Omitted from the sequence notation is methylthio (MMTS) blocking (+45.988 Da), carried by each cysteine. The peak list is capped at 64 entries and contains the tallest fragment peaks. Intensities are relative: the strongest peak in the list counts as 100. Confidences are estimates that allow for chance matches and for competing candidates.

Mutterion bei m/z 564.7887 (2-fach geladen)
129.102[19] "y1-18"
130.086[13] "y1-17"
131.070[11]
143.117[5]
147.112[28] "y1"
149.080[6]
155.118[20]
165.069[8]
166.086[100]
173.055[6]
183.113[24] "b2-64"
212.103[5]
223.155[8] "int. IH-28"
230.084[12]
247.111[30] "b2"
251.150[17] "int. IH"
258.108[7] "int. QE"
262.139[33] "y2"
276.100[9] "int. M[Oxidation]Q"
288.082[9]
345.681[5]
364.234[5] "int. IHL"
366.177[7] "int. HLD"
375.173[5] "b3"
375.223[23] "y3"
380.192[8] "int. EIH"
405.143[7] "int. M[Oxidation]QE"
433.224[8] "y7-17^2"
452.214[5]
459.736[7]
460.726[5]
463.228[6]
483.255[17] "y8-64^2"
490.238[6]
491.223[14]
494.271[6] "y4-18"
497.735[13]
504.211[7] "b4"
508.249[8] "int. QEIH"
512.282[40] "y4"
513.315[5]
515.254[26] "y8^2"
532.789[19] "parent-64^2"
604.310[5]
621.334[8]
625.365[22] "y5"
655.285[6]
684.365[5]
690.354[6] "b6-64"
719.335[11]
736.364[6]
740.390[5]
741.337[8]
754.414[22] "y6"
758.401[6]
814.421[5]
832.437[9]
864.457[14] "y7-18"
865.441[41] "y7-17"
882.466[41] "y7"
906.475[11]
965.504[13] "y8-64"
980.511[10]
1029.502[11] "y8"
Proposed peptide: VM[Oxidation]QEIHLDK
Match probability: 99%
Lower-ranked matches: n/a
Formula: C48H81N13O16S | Precursor mass error: -1.5 ppm | Intensity explained: 61% | Organism: Marchantia polymorpha | Order not shown by the fragments: none

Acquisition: Organism: Marchantia polymorpha. Enzyme used for proteolysis: trypsin. The spectra come from Orbitrap Exploris 480, and fragmentation was by HCD.